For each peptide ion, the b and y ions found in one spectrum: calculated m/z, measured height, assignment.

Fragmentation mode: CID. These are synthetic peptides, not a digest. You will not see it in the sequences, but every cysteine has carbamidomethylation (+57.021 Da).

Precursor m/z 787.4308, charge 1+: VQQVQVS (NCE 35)
356.193 8 b3
455.261 15 b4
560.304 6 y5
583.320 18 b5
682.388 100 b6

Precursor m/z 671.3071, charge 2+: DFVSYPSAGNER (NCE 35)
263.103 7 b2
362.171 8 b3
447.209 2 y8(2+)
449.203 5 b4
475.226 4 y4
540.259 9 y10(2+)
546.263 2 y5
612.266 14 b5
613.794 3 y11(2+)
633.295 2 y6
730.348 100 y7
867.388 2 b8
893.411 13 y8
980.443 26 y9
1079.512 3 y10

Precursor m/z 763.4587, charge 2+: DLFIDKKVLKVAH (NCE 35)
227.114 7 y2
229.118 6 b2
326.182 12 y3
376.187 46 b3
454.277 17 y4
461.813 13 y8(2+)
480.282 1 b8(2+)
489.271 10 b4
519.327 6 y9(2+)
536.824 3 b9(2+)
567.361 29 y5
575.869 23 y10(2+)
600.871 14 b10(2+)
604.298 14 b5
649.403 46 y11(2+)
650.405 35 b11(2+)
666.430 33 y6
685.924 70 b12(2+)
705.945 100 y12(2+)
732.393 14 b6
794.525 38 y7
860.488 19 b7
922.620 62 y8
959.556 23 b8
1037.647 36 y9
1072.640 36 b9
1150.731 14 y10
1200.735 17 b10
1297.799 3 y11
1299.803 46 b11
1370.841 68 b12

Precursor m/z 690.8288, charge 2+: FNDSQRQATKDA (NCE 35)
262.119 2 b2
333.177 6 y3
377.146 3 b3
434.225 6 y4
502.760 19 y9(2+)
505.262 3 y5
524.744 3 b9(2+)
560.273 9 y10(2+)
588.791 9 b10(2+)
617.295 7 y11(2+)
633.320 2 y6
646.305 100 b11(2+)
748.337 6 b6
789.421 4 y7
876.396 8 b7
917.480 2 y8
947.433 23 b8
1004.512 8 y9
1048.481 31 b9
1119.539 3 y10
1176.576 1 b10

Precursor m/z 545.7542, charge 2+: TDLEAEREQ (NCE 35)
217.082 15 b2
276.119 7 y2
330.166 23 b3
381.175 1 y6(2+)
408.198 1 b7(2+)
432.220 44 y3
437.717 56 y7(2+)
459.209 48 b4
472.720 21 b8(2+)
495.230 6 y8(2+)
530.246 26 b5
561.263 56 y4
632.300 100 y5
659.288 22 b6
761.342 70 y6
815.389 25 b7
874.427 43 y7
944.432 53 b8
989.453 1 y8

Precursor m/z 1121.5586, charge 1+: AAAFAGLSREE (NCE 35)
432.224 3 b5
433.204 4 y3
489.246 4 b6
520.236 3 y4
602.330 9 b7
633.320 2 y5
689.362 3 b8
690.342 5 y6
761.379 9 y7
845.463 54 b9
908.447 10 y8
974.505 100 b10
979.484 12 y9
1050.521 4 y10

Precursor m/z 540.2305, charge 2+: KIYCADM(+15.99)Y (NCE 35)
182.081 28 y1
242.186 13 b2
283.144 2 b4(2+)
329.117 28 y2
376.176 2 b6(2+)
405.250 60 b3
444.144 38 y3
449.694 49 b7(2+)
515.181 30 y4
565.280 38 b4
636.317 49 b5
675.211 63 y5
751.344 40 b6
838.275 30 y6
898.380 100 b7

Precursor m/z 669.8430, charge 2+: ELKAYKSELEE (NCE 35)
243.134 11 b2
277.103 11 y2
371.229 11 b3
390.187 11 y3
442.266 16 b4
475.253 11 b8(2+)
519.230 11 y4
531.795 16 b9(2+)
548.780 84 y9(2+)
596.316 79 b10(2+)
605.329 100 b5
606.262 58 y5
733.424 16 b6
734.357 42 y6
820.456 11 b7
897.420 63 y7
949.499 16 b8
968.457 89 y8
1062.583 37 b9
1096.552 11 y9
1191.626 11 b10

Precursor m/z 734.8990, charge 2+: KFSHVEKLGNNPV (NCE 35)
215.139 22 y2
276.171 11 b2
329.182 6 y3
363.203 4 b3
364.690 6 b6(2+)
428.737 6 b7(2+)
443.225 2 y4
485.272 13 y9(2+)
500.262 19 b4
553.801 26 y10(2+)
570.812 11 b10(2+)
597.317 21 y11(2+)
599.330 77 b5
613.330 31 y6
627.833 100 b11(2+)
670.852 83 y12(2+)
676.359 43 b12(2+)
728.373 10 b6
741.425 11 y7
856.468 14 b7
870.468 43 y8
969.536 61 y9
1026.573 8 b9
1106.595 12 y10
1140.616 12 b10
1193.627 17 y11
1254.659 24 b11
1340.696 3 y12

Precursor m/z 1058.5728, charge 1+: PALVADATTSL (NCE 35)
381.250 17 b4
452.287 37 b5
492.266 4 y5
567.314 85 b6
607.293 4 y6
638.351 70 b7
678.330 19 y7
739.398 76 b8
777.399 13 y8
840.446 80 b9
890.483 15 y9
927.478 100 b10

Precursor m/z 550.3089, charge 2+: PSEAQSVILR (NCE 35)
175.119 11 y1
185.092 22 b2
288.203 33 y2
294.197 2 y5(2+)
314.135 24 b3
358.227 1 y6(2+)
385.172 38 b4
393.745 3 y7(2+)
401.287 47 y3
458.267 6 y8(2+)
500.355 33 y4
501.783 12 y9(2+)
513.230 40 b5
587.388 100 y5
600.262 5 b6
699.331 17 b7
715.446 87 y6
786.483 83 y7
812.415 11 b8
915.526 81 y8
925.499 11 b9
1002.558 59 y9

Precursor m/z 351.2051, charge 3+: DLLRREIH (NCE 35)
156.077 36 y1
229.118 5 b2
269.161 18 y2
277.656 5 y4(2+)
327.706 9 b5(2+)
342.202 5 b3
392.227 100 b6(2+)
412.248 45 y6(2+)
448.769 73 b7(2+)
468.791 9 y7(2+)